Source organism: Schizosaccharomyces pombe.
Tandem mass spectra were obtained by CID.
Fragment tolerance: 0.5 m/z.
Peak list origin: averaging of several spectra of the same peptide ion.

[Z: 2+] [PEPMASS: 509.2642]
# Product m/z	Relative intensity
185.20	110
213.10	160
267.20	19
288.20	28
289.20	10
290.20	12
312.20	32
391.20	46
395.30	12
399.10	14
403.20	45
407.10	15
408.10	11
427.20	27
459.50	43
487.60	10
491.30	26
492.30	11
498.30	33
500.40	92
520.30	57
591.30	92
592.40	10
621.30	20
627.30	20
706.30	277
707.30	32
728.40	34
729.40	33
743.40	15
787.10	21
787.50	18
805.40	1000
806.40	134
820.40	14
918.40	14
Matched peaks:
y2 +DR 290.20
y3 +T 391.20
y4 +E 520.30
y5 +A 591.30
y6 +D 706.30
y7 +V 805.40
y7²⁺ 403.20
b2 +VI 213.10
b3 +V 312.20
b4 +D 427.20
b5 +A 498.30
b6 +E 627.30
b7 +T 728.40
a2 185.20
p-H2O²⁺ 500.40
y5+i 592.40
y6+i 707.30
y7+i 806.40
Candidates, best first:
1. VIVDAETDR (confidence 99%)
Mods: none | Bonds covered: 6 of 8 | Source protein: Dihydrolipoyl dehydrogenase, mitochondrial (dld1, O00087) | Location: 443-451 | Taxon: Schizosaccharomyces pombe | Residues the ladder does not order: V1-I2, D8-R9